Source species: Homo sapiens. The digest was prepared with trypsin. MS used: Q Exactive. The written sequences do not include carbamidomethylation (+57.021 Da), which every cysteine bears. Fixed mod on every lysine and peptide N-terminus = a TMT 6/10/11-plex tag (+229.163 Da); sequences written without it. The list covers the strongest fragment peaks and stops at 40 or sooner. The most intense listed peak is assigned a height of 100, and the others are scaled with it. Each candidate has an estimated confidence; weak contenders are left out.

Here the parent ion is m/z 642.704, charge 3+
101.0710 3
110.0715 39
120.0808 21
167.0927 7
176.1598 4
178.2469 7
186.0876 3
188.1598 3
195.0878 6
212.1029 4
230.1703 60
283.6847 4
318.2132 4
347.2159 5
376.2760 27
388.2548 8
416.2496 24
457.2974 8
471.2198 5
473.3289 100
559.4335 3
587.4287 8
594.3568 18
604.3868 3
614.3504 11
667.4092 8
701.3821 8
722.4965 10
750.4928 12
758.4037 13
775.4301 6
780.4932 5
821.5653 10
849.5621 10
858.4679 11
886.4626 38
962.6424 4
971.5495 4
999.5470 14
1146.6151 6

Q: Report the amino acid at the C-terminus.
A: Lysine, symbol K.

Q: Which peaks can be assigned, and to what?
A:
y_2: 473.3289
intact tag: 230.1703
imm H: 110.0715
b_6: 886.4626
y_1: 376.2760
b_1: 416.2496
imm F: 120.0808
b_7: 999.5470
b_5: 758.4037
b_3: 614.3504
a_6: 858.4679
a_1: 388.2548
y_4: 667.4092
b_4: 701.3821
internal GH-CO: 167.0927
b_8: 1146.6151
internal GH: 195.0878
y_5: 780.4932
internal PTSGQ: 471.2198
a_7: 971.5495
internal GQ: 186.0876
imm Q: 101.0710

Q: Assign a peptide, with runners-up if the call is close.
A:
1) WPTSGQLFLGHPK (prob. 0.99)

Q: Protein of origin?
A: Plasma alpha-L-fucosidase (FUCA2, Q9BTY2), residues 402 to 414.

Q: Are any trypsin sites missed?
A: None.

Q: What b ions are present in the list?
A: b1, b3, b4, b5, b6, b7 and b8.

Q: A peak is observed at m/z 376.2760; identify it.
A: The peak at m/z 376.2760 is the ion y_1, which here means the last residue (K), charge 1+.